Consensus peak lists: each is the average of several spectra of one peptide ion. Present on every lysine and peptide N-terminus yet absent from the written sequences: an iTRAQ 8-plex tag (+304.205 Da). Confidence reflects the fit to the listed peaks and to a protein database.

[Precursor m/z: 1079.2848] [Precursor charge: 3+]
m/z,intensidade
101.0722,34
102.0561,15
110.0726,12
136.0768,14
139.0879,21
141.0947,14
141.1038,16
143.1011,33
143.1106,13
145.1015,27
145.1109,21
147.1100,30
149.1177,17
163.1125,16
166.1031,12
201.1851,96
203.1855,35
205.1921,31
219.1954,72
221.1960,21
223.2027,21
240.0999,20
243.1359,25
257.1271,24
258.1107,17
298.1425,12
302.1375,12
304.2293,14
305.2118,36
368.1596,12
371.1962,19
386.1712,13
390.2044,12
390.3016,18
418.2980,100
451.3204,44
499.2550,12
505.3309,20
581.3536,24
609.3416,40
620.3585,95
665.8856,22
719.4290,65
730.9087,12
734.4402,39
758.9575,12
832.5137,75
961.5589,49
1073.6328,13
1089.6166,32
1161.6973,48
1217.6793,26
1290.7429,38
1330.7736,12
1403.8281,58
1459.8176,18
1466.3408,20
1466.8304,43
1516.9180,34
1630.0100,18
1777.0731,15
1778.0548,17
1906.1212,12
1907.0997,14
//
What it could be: {"LSDVIEQQLEFLILEGTLRPGEK": "99%"}
Modifications: only the fixed ones
Chemical formula: C132[13C]14H243N35[15N]2O44
Intensity explained: 63%
Bond coverage: 17 of 22
Species: Escherichia coli
Order not fixed by the main ion series: G16-R19, P20-E22
Peak identities: [(101.0722, "immonium Q"), (102.0561, "immonium E"), (240.0999, "int(EQ-H2O)"), (243.1359, "int(IE)"), (257.1271, "int(QQ)"), (258.1107, "int(EQ)"), (302.1375, "int(SDV)"), (305.2118, "cleaved tag"), (368.1596, "int(EQQ-H2O)"), (371.1962, "int(IEQ)"), (386.1712, "int(EQQ)"), (390.2044, "int(LEF)"), (390.3016, "a1"), (418.2980, "b1"), (451.3204, "y1"), (499.2550, "int(IEQQ)"), (505.3309, "b2"), (581.3536, "y8²⁺"), (620.3585, "b3"), (719.4290, "b4"), (734.4402, "y4"), (758.9575, "y11²⁺"), (832.5137, "b5"), (961.5589, "b6"), (1073.6328, "precursor-NH3³⁺"), (1089.6166, "b7"), (1161.6973, "y8"), (1217.6793, "b8"), (1290.7429, "y9"), (1330.7736, "b9"), (1403.8281, "y10"), (1459.8176, "b10"), (1516.9180, "y11"), (1630.0100, "y12"), (1777.0731, "y13"), (1778.0548, "y13+i"), (1906.1212, "y14"), (1907.0997, "y14+i")]

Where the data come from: Species of origin: Escherichia coli. Fragmented by HCD.